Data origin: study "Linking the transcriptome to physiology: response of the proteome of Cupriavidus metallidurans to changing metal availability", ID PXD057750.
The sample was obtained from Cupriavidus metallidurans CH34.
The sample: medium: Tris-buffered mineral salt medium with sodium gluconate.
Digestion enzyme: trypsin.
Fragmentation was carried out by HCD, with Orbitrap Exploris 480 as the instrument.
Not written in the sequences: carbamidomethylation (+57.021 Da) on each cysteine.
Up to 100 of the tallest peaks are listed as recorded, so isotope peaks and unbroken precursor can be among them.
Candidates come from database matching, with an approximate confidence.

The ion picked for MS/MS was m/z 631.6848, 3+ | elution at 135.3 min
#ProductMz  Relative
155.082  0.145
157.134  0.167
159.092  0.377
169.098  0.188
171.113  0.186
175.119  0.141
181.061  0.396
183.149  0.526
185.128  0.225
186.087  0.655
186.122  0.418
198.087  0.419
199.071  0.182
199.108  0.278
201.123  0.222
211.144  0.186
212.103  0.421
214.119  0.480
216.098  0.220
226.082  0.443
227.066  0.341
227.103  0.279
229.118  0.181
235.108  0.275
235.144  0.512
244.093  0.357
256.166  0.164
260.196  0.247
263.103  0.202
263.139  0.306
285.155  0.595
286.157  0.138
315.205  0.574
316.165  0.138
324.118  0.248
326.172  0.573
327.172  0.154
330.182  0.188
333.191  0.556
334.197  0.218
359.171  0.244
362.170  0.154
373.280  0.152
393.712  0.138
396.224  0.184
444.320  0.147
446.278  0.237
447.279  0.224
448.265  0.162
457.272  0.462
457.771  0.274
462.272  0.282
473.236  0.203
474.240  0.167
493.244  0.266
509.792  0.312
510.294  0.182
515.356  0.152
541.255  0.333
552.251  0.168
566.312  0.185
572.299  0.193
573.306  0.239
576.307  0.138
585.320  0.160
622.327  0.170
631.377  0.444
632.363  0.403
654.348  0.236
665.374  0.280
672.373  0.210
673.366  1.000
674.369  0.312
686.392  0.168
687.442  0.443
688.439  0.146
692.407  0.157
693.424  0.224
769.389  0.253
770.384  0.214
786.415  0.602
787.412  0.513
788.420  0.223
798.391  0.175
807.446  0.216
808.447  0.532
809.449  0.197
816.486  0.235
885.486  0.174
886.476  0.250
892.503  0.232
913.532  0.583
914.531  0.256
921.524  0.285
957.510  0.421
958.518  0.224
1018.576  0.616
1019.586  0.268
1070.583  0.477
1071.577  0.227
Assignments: a2 at 235.14, y2 at 260.20, b2 at 263.14, y3 at 373.28, y4 at 444.32, y9-H2O 2+ at 448.27, y9 2+ at 457.27, y9 2+ M+1 at 457.77, b4-H2O at 493.24, y5 at 515.36, y7 at 687.44, y16-NH3 2+ at 807.45, y8 at 816.49, y9 at 913.53, y9 M+1 at 914.53
Call: VYFTVLGAEPETAAAILK (prob. 0.90)
Modified residues: none
Molecular formula: C89H141N19O26
Monoisotopic mass: 1892.0295 Da
Bond coverage: 8 of 17
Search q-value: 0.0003
Source protein: Ribosome-binding factor A (rbfA, Q1LLR7)
Protein positions: 54-71
Organism: Cupriavidus metallidurans
Order taken from the database: V1-Y2, F3-E9, T12-A13, L17-K18